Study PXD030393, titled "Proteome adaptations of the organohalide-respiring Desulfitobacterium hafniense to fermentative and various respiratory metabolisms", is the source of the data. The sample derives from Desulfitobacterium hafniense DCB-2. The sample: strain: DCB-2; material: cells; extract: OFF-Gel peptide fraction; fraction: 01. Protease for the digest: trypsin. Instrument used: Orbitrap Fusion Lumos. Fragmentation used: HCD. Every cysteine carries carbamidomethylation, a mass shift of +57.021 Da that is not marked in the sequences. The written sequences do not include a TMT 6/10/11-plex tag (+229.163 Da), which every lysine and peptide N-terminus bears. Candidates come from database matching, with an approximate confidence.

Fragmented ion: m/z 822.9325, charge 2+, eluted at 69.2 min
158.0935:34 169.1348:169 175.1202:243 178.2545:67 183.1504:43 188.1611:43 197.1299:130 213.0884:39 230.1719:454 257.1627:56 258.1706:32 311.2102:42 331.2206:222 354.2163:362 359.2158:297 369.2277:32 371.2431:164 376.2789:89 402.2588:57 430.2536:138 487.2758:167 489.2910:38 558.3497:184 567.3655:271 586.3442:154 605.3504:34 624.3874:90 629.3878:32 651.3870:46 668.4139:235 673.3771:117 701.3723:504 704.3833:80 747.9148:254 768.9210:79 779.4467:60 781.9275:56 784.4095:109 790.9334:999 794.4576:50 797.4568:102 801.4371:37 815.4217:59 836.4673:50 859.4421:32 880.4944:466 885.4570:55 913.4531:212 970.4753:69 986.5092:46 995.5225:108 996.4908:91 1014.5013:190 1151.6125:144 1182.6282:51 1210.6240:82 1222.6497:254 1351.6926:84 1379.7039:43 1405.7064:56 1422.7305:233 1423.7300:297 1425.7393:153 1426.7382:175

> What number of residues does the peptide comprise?
It contains 13 residues.

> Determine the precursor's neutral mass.
1643.850 Da, i.e. (m/z − 1.00728) × 2.

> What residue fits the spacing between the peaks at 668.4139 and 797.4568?
It works out to 129.0429, which fits glutamate (E) (residue mass 129.0426).

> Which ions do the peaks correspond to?
y1 +R	175.12
y3 +PV	371.24
y5 +PV	567.37
y6 +T	668.41
y7 +E	797.46
b1 +E	359.22
b2 +A	430.25
b3 +G	487.28
b4 +V	586.34
b5 +D	701.37
y1-NH3	158.09
y2-NH3	257.16
y3-NH3	354.22
y6-NH3	651.39
y7-H2O	779.45
y8-CH4SO	880.49
y9-CH4SO	995.52
y11-CH4SO	1151.61
y12-CH4SO	1222.65
b6-CH4SO	784.41
b7-CH4SO	913.45
b8-CH4SO	1014.50
b10-CH4SO	1210.62
a1	331.22
a2	402.26
a4	558.35
a5	673.38
prec-CH4SO^2	790.93
whole tag	230.17

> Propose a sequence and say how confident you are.
EAGVDM[Oxidation]ETPVPVR 0.99

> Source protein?
Oligopeptidase F (Dhaf_3050, B8G012), residues 570 to 582.

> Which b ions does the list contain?
b1, b2, b3, b4 and b5.